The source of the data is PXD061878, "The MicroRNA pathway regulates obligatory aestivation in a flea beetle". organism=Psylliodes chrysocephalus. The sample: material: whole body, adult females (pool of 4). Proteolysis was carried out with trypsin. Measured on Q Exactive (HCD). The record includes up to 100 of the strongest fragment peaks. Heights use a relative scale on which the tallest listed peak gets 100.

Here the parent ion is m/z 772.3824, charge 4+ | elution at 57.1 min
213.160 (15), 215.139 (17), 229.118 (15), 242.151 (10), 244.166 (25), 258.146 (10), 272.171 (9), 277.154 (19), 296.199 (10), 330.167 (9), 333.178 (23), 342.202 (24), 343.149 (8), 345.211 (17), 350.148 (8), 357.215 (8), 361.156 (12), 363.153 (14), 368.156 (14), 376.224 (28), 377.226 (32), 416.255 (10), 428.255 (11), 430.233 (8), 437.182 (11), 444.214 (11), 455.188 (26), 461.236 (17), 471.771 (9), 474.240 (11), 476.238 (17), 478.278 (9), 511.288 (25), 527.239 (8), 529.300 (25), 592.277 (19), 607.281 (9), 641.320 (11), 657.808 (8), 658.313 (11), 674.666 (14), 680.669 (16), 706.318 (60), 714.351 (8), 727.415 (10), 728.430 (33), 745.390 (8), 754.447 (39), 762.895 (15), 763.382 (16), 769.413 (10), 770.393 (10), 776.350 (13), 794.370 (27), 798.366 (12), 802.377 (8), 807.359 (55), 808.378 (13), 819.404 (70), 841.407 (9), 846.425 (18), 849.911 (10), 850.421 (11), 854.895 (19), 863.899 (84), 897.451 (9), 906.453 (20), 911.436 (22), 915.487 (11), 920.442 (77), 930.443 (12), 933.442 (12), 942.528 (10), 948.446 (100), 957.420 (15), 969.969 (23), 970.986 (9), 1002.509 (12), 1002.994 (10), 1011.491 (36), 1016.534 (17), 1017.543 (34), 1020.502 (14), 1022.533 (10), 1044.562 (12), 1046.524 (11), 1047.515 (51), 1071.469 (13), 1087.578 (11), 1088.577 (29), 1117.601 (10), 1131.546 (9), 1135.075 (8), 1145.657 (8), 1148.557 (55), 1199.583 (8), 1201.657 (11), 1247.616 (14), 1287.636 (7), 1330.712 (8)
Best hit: ETHSPEIYNKPDSDLLVTVELNMQGEK
P(correct): 99%
Could also be: none
Explained intensity: 55%; Backbone bonds with an ion: 17 of 26; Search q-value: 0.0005; Protein's organism: Psylliodes chrysocephalus
Marked peaks: 213.160 (internal-LV) | 229.118 (internal-DL) | 258.146 (y2-18) | 277.154 (internal-IY) | 330.167 (internal-TVE) | 333.178 (y3) | 342.202 (internal-DLL) | 350.148 (b3-18) | 368.156 (b3) | 437.182 (b4-18) | 444.214 (y4-17) | 455.188 (b4) | 461.236 (y4) | 527.239 (b9-18(2+)) | 592.277 (y5) | 680.669 (b18(3+)) | 706.318 (y6) | 745.390 (internal-PEIYNK) | 776.350 (b7-18) | 794.370 (b7) | 802.377 (y7-17) | 807.359 (b14(2+)) | 819.404 (y7) | 854.895 (b15-18(2+)) | 863.899 (b15(2+)) | 911.436 (b16-18(2+)) | 920.442 (b16(2+)) | 930.443 (y8-18) | 948.446 (y8) | 957.420 (b8) | 969.969 (b17(2+)) | 1011.491 (b18-18(2+)) | 1020.502 (b18(2+)) | 1047.515 (y9) | 1071.469 (b9) | 1131.546 (y10-17) | 1148.557 (y10) | 1199.583 (b10) | 1247.616 (y11)